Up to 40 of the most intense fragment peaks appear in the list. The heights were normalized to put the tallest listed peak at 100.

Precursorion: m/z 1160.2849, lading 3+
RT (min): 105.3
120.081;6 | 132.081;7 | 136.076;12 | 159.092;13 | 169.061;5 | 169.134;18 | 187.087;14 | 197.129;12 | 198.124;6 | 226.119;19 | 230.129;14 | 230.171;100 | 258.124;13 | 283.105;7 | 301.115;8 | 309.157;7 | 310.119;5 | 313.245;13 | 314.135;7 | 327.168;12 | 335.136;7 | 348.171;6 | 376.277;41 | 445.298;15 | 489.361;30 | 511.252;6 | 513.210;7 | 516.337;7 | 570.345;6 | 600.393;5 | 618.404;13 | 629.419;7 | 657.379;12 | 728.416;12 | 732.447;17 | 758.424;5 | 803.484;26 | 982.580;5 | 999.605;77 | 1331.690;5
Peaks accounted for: 376.277 is y1 +K[+229.1629] | 489.361 is y2 +L | 618.404 is y3 +E | 732.447 is y4 +N | 803.484 is y5 +A | 999.605 is y7 +PV | 258.124 is b2 +AW | 600.393 is y3-H2O | 982.580 is y7-NH3 | 1331.690 is b10-H2O | 230.129 is a2 | 169.134 is internal VP-CO | 197.129 is internal VP | 198.124 is internal PQ-CO | 226.119 is internal PQ | 283.105 is internal EGN-H2O | 301.115 is internal EGN | 309.157 is internal TPQ-H2O | 314.135 is internal PDT | 327.168 is internal TPQ | 335.136 is internal GNY | 445.298 is internal SK[+229.1629] | 511.252 is internal PVANE | 516.337 is internal ASK[+229.1629] | 570.345 is internal K[+229.1629]PD | 629.419 is internal LASK[+229.1629] | 657.379 is internal SK[+229.1629]PD | 120.081 is imm F | 136.076 is imm Y | 159.092 is imm W | 230.171 is intact tag
Candidates, best first:
1) AWEGNYLASK[+229.1629]PDTPQTSGTFVPVANELK[+229.1629] (confidence 90%)
Mods: a TMT 6/10/11-plex tag on K10 and a TMT 6/10/11-plex tag on K28
Precursor mass error: +4.1 ppm
Cleavages seen: 7 of 27
Protein: Unconventional myosin-Id (Myo1d, Q5SYD0)
Residues: 822-849
Taxon: Mus musculus
Neutral mass: 3477.833 Da

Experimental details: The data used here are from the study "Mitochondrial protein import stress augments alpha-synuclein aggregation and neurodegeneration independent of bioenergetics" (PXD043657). The analysed material came from Mus musculus. The sample: material: spinal cord, Triton X-100 insoluble fraction; extract: 0.5% Triton X-100 insoluble fraction. The enzyme used for digestion was trypsin. These spectra were measured on Orbitrap Fusion Lumos.